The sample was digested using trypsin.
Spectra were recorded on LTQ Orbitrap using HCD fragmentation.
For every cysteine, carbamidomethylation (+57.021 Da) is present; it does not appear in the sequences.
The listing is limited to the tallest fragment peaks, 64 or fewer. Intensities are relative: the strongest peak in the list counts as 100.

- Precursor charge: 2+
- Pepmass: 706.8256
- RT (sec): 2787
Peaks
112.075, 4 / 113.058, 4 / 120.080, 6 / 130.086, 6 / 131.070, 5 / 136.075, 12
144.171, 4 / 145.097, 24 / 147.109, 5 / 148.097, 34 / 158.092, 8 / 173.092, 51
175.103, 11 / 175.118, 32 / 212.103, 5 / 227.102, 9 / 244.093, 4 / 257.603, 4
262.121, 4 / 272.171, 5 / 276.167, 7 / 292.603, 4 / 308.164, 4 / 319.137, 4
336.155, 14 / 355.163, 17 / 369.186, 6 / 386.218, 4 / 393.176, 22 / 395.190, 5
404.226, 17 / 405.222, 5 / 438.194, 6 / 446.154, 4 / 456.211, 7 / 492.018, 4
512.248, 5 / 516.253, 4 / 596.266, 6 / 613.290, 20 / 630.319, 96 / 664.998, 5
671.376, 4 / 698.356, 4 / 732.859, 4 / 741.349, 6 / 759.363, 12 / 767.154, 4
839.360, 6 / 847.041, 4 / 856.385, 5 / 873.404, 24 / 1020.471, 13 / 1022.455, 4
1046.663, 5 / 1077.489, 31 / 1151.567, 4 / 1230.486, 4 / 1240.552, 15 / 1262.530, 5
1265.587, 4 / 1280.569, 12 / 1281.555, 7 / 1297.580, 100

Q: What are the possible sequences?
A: [+28.0313]-SGYGFNEPEQTR, probability 0.90

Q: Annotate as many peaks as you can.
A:
| m/z | ion |
|---|---|
| 120.08 | Imm-F |
| 136.08 | Imm-Y |
| 145.10 | a2 |
| 158.09 | y1-NH3 |
| 173.09 | b2 |
| 175.12 | y1 |
| 227.10 | int EP |
| 244.09 | int NE |
| 276.17 | y2 |
| 308.16 | a3 |
| 319.14 | int GFN |
| 336.16 | b3 |
| 355.16 | int PEQ |
| 386.22 | y3-H2O |
| 393.18 | b4 |
| 404.23 | y3 |
| 456.21 | int PEQT |
| 613.29 | y5-NH3 |
| 630.32 | y5 |
| 741.35 | y6-H2O |
| 759.36 | y6 |
| 856.39 | y7-NH3 |
| 873.40 | y7 |
| 1020.47 | y8 |
| 1077.49 | y9 |
| 1240.55 | y10 |
| 1297.58 | y11 |

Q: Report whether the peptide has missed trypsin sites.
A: Zero missed sites.

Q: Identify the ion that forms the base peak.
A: m/z 1297.580, ion y11, the last 11 residues (GYGFNEPEQTR), charge 1+.

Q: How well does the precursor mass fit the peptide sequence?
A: With a calculated m/z of 706.8257, the error comes to -0.1 ppm.

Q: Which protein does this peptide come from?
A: DBIRD complex subunit ZNF326 (Znf326, O88291), residues 91 to 102 (other genes whose proteins hold it: 1).